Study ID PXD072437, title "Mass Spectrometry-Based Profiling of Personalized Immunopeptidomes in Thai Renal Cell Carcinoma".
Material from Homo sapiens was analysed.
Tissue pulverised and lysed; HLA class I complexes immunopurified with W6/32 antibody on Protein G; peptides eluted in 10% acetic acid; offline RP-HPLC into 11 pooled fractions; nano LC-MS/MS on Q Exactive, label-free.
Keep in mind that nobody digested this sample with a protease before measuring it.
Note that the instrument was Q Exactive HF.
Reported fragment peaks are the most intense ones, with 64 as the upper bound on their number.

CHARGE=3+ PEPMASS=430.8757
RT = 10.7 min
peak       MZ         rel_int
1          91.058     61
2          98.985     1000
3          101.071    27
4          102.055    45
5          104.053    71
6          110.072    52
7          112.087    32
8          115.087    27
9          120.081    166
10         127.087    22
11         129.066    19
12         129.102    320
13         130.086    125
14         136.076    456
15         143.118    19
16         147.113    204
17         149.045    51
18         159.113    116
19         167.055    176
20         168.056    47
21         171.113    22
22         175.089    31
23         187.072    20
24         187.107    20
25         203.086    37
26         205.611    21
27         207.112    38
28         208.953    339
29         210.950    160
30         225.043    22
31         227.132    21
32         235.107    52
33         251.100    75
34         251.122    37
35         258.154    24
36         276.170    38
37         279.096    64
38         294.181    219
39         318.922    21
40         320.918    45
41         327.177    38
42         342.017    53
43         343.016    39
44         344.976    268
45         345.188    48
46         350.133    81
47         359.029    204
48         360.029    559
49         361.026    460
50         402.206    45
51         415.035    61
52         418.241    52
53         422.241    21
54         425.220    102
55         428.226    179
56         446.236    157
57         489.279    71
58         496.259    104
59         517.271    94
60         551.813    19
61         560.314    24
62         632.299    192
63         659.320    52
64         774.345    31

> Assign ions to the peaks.
| m/z | ion |
|---|---|
| 147.113 | y1+ +K |
| 294.181 | y2+ +F |
| 425.220 | y3+ +M |
| 496.259 | y4+ +A |
| 659.320 | y5+ +Y |
| 774.345 | y6+ +D |
| 258.154 | b2+ +RT |
| 345.188 | b3+ +S |
| 446.236 | b4+ +T |
| 517.271 | b5+ +A |
| 632.299 | b6+ +D |
| 129.102 | y1-H2O+ |
| 130.086 | y1-NH3+ |
| 276.170 | y2-H2O+ |
| 327.177 | b3-H2O+ |
| 428.226 | b4-H2O+ |
| 418.241 | a4+ |
| 489.279 | a5+ |
| 350.133 | int. ADY |
| 104.053 | imm(M) |
| 112.087 | imm(R-NH3) |
| 120.081 | imm(F) |
| 136.076 | imm(Y) |

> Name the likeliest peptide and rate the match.
RTSTADYAMFK (99%)

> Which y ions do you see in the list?
y1, y2, y3, y4, y5 and y6.

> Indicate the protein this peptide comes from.
Fibrinogen gamma chain (FGG, P02679), residues 282 to 292.

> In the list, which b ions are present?
b2, b3, b4, b5 and b6.

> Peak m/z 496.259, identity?
At m/z 496.259: y4+, corresponding to the last 4 residues (AMFK), charge 1+.